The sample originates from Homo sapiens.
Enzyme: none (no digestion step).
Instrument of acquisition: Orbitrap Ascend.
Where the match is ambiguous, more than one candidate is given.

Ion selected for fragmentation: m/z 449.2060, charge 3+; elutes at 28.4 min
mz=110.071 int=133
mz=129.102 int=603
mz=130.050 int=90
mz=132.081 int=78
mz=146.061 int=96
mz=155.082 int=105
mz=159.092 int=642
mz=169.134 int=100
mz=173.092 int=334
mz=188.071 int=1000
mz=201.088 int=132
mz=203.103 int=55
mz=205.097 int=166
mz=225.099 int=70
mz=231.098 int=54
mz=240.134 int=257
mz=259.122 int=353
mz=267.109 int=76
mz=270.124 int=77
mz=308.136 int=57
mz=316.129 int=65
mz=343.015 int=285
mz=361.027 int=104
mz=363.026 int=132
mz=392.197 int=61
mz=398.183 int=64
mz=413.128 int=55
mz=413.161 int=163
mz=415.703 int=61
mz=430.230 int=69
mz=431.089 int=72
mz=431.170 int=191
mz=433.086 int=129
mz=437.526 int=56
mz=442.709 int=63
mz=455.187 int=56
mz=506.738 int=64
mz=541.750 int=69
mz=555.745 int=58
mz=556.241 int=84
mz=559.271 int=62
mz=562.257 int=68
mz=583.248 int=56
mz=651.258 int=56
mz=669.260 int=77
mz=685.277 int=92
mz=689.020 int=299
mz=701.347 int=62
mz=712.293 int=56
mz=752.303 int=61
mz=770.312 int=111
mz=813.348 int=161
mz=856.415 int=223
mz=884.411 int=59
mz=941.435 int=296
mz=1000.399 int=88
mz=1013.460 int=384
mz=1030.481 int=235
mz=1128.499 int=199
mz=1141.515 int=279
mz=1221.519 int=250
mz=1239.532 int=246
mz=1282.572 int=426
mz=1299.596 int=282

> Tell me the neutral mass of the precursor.
Subtract 1.00728 from the m/z and multiply the result by 3: 1344.596 Da.

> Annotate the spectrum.
W immonium: 159.092
b9+: 1013.460
a2+: 173.092
b10+: 1141.515
a8+: 856.415
y9-NH3+: 1128.499
y1+: 205.097
H immonium: 110.071
b2+: 201.088
y6-NH3+: 770.312
y8-NH3+: 1000.399
y5-NH3+: 669.260
b4+: 430.230
b10-H2O++: 562.257
y2-NH3+: 316.129
b8++: 442.709
b5+: 559.271
b8+: 884.411
internal ETSH: 455.187

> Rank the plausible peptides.
AEKTETSHEQW, 0.99

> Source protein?
Filamin A-interacting protein 1-like (FILIP1L, Q4L180), residues 690 to 700.

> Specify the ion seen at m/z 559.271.
The ion at m/z 559.271 is b5+, corresponding to the first 5 residues (AEKTE), charge 1+.

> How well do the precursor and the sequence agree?
The m/z should be 449.2055 in theory, so the error is +1.2 ppm.

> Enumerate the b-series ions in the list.
b2, b4, b5, b8, b9 and b10.